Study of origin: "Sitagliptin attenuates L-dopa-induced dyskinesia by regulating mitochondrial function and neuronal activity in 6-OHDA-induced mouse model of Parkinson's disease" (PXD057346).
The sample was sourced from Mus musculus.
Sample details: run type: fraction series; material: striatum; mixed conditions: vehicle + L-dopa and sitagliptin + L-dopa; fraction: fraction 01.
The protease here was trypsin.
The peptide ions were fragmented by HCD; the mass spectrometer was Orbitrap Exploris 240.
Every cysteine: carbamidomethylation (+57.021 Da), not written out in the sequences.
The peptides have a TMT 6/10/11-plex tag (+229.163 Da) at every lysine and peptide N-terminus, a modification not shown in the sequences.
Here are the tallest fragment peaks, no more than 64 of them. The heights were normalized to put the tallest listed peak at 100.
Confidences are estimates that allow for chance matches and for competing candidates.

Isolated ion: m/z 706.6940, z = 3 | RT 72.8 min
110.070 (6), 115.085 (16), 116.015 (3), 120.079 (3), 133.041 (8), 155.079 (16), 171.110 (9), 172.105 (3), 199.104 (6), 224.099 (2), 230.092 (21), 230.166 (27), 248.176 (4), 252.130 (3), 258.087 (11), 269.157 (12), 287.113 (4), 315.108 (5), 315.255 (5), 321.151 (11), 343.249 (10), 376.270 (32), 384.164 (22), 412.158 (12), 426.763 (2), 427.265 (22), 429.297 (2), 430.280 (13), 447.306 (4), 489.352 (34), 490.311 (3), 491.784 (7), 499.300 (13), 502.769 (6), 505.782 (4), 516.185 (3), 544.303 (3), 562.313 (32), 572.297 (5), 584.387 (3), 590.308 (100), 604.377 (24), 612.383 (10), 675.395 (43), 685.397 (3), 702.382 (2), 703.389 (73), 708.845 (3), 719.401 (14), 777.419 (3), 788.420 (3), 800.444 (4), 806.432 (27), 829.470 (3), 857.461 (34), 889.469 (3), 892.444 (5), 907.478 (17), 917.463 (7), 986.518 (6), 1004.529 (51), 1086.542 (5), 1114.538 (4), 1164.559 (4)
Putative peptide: LSCIPGPCPTSDDLK
Probability correct: 0.99
PTMs: only the fixed ones; Calculated mass: 2117.0903 Da; Mass error: -14.2 ppm; From protein: Bridge-like lipid transfer protein family member 1 (Bltp1, A2AAE1); Residues the ladder does not order: none
Ions assigned:
ion	m/z
y1 +K	376.270
y2 +L	489.352
y3 +D	604.377
y4 +D	719.401
y5 +S	806.432
y6 +T	907.478
y7 +P	1004.529
y7++	502.769
y8 +C	1164.559
b1 +L	343.249
b2 +S	430.280
b3 +C	590.308
b4 +I	703.389
b5 +P	800.444
b6 +G	857.461
b8 +PC	1114.538
y4-NH3	702.382
y5-H2O	788.420
y6-H2O	889.469
y7-H2O	986.518
b3-H2O	572.297
a1	315.255
a3	562.313
a4	675.395
a6	829.470
a8	1086.542
internal PG	155.079
internal PT-CO	171.110
internal PT	199.104
internal PC-CO	230.092
internal PGP	252.130
internal PC	258.087
internal GPC	315.108
internal PGPC	412.158
internal PTSDD	516.185
C(cam) immonium	133.041
cleaved tag	230.166